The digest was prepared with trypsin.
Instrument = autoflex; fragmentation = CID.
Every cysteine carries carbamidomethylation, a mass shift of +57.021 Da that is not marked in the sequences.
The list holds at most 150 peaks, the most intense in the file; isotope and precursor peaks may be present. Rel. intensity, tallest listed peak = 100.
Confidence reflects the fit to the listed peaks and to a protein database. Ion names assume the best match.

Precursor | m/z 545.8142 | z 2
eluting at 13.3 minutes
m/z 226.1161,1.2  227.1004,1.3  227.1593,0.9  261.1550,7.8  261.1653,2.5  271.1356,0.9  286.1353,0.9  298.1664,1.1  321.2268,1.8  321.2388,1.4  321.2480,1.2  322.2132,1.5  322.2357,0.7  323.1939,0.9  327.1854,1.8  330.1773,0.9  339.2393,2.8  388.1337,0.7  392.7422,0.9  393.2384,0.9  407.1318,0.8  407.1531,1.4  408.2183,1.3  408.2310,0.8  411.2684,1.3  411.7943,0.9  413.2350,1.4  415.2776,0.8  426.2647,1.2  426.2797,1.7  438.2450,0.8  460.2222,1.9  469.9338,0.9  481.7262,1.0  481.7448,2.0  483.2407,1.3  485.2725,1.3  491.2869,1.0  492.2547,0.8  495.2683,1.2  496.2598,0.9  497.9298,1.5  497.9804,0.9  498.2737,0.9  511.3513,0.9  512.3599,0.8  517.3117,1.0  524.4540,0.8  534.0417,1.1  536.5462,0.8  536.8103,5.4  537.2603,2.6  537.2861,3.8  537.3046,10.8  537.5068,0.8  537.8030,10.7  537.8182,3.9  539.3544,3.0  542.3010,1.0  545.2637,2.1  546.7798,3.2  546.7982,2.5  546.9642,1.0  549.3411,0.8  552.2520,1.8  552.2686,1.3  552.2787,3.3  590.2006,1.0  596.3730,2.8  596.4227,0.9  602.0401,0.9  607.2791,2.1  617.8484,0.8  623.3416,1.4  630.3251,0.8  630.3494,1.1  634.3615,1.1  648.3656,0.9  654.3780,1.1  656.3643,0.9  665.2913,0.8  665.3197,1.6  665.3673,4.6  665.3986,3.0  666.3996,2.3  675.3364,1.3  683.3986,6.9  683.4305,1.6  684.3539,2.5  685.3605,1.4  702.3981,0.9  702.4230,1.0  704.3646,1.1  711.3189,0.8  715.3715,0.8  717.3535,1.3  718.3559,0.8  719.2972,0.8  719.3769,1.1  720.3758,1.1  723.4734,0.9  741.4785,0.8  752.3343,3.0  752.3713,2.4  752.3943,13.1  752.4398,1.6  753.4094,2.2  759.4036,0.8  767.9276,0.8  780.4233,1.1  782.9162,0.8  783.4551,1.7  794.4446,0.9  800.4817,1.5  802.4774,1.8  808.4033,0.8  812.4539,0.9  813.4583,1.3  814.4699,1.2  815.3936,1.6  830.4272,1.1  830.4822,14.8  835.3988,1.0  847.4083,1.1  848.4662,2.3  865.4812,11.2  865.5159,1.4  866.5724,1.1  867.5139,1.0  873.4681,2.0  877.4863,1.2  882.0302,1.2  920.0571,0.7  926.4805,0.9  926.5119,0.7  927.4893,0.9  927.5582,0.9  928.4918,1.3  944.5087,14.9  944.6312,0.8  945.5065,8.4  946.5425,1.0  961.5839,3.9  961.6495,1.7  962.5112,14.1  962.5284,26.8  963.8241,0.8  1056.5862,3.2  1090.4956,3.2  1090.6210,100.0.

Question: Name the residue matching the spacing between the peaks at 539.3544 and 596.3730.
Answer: That is a gap of 57.0186, so it matches glycine (G) (residue mass 57.0215).

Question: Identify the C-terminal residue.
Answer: Lysine, i.e. K.

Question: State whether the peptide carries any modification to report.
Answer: The answer is no.

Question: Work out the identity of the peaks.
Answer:
261.16,y2+
321.23,b3-H2O+
322.21,b3-NH3+
339.24,b3+
408.22,y3+
426.26,b4+
536.81,precursor-H2O++
537.30,precursor-NH3++
537.80,precursor-NH3++ iso1
539.35,b5+
552.28,y5+
596.37,b6+
665.37,y6+
665.40,b7-H2O+
666.40,b7-H2O+ iso1
683.40,b7+
752.39,y7+
802.48,a8+
812.45,b8-H2O+
813.46,b8-NH3+
830.48,b8+
848.47,y8-NH3+
865.48,y8+
926.51,b9-H2O+
927.49,b9-NH3+
944.51,b9+
945.51,b9+ iso1
962.53,y9+
1090.62,precursor+

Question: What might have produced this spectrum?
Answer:
1. KPLSLGSFNK [0.99]

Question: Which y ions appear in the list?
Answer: y2, y3, y5, y6, y7, y8 and y9.

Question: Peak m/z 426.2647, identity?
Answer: m/z: 426.2647 | Ion: b4+ | Description: the first 4 residues (KPLS), charge 1+